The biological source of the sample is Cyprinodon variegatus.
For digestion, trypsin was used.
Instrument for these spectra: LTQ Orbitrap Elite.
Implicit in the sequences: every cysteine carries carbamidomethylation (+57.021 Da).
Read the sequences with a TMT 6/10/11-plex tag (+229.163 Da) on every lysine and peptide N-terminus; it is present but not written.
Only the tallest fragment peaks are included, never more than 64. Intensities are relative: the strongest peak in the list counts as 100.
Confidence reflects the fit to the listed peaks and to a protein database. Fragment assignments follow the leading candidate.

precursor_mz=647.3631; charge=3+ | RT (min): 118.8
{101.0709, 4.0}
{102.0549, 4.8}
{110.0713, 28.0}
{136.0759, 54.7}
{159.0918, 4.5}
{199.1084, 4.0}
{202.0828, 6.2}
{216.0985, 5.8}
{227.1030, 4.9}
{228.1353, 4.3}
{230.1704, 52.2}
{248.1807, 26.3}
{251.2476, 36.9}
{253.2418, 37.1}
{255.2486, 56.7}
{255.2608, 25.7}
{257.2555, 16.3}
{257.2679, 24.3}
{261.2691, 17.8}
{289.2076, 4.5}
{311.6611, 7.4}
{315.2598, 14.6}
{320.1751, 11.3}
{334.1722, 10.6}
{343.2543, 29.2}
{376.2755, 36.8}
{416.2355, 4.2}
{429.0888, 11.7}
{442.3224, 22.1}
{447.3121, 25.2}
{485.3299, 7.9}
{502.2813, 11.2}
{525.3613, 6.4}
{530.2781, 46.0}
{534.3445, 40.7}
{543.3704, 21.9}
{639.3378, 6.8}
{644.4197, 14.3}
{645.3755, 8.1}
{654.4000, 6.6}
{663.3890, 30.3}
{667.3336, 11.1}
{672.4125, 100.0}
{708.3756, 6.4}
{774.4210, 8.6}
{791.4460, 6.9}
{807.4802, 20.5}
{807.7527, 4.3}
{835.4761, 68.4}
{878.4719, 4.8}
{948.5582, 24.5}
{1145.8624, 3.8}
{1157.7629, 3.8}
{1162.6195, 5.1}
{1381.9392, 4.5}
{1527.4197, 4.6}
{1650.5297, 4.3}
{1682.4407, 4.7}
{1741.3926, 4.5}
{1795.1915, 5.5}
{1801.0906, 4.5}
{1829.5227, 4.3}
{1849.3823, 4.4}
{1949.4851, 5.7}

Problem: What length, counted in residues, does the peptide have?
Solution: The peptide is 13 residues long.

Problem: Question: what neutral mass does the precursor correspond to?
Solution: Mass (neutral) 1939.067 Da, computed as (m/z − 1.00728) × 3.

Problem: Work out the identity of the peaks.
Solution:
376.2755,y1
447.3121,y2
534.3445,y3
663.3890,y4
791.4460,y5
878.4719,y6
343.2543,b1
442.3224,b2
543.3704,b3
672.4125,b4
835.4761,b5
948.5582,b6
645.3755,y4-H2O
774.4210,y5-NH3
525.3613,b3-H2O
654.4000,b4-H2O
315.2598,a1
644.4197,a4
807.4802,a5
202.0828,int(NS)
216.0985,int(SQ)
228.1353,int(LN)
101.0709,imm Q
102.0549,imm E
136.0759,imm Y
230.1704,whole tag

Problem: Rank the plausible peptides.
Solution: IVTEYLNSQESAK (secure)